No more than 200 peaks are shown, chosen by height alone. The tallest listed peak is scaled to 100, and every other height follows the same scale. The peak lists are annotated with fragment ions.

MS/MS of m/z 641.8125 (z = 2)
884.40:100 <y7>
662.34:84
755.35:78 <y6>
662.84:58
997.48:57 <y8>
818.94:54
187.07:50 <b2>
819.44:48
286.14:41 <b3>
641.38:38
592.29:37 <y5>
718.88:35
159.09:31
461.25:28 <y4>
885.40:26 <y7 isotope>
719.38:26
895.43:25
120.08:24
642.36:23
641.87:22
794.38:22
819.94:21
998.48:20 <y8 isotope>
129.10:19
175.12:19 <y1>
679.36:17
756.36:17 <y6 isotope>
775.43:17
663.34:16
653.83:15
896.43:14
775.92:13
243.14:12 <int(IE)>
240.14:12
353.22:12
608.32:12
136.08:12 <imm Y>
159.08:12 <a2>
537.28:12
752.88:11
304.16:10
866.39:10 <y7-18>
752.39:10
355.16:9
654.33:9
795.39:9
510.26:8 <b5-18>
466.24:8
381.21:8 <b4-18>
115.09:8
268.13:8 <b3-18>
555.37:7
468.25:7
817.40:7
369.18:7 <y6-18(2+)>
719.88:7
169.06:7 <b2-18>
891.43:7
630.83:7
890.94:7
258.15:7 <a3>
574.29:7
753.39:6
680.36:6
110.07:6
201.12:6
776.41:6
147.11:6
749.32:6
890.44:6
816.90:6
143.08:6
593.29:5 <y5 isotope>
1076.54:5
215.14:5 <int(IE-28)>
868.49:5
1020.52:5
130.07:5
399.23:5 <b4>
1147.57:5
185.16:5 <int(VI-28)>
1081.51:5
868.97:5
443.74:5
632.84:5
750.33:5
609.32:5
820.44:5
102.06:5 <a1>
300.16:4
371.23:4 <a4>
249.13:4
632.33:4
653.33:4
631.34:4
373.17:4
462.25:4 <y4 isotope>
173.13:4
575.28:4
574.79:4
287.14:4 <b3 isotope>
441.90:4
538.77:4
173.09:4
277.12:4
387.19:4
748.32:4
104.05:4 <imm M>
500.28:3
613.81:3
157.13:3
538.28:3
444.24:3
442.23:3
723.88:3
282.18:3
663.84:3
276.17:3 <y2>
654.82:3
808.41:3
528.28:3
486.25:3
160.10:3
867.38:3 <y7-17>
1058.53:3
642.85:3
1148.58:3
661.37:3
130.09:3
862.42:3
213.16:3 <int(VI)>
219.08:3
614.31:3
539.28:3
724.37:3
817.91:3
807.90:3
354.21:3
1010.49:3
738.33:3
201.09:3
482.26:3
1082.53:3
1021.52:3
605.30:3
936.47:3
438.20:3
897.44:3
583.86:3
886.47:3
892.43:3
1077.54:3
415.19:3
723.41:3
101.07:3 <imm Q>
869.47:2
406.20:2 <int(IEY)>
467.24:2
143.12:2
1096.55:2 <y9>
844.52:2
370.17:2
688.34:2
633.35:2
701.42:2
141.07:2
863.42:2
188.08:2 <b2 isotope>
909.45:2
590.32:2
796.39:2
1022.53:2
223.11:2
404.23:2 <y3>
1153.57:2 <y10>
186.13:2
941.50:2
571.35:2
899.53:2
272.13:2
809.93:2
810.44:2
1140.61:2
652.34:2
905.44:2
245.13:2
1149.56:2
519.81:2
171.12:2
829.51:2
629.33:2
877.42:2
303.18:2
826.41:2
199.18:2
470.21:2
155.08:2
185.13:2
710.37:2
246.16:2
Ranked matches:
- EGVIEYMGQTR: confident
PTMs: none
Molecular formula: C54H87N15O19S
Monoisotopic mass: 1281.6023 Da
Intensity explained: 35%
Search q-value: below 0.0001
Protein match: Glycosyl transferase, group 1 family protein (DVU_0328, Q72F86)
Protein positions: 252-262
Organism: Nitratidesulfovibrio vulgaris
Residues whose order the peaks leave open: none
Another precursor seems to contribute: DAVSLLPPQDRTPVEER, charge 3, m/z 641.34; its peaks: 304.16 = y2, 373.17 = b4, 486.25 = b5, 629.33 = y5, 886.47 = y7

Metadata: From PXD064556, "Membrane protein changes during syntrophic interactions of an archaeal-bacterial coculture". Organisms in this study: Nitratidesulfovibrio vulgaris str. Hildenborough and Methanococcus maripaludis S2. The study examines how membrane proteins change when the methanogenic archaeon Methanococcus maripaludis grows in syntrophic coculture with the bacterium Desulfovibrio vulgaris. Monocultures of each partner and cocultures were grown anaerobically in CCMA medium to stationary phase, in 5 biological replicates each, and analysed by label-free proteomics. Experimental condition: material: whole cells; medium: CCMA medium, anaerobic, 37 °C; time: stationary phase. The enzyme used for digestion was trypsin. MS instrument: Orbitrap Exploris 480 | fragmentation: HCD.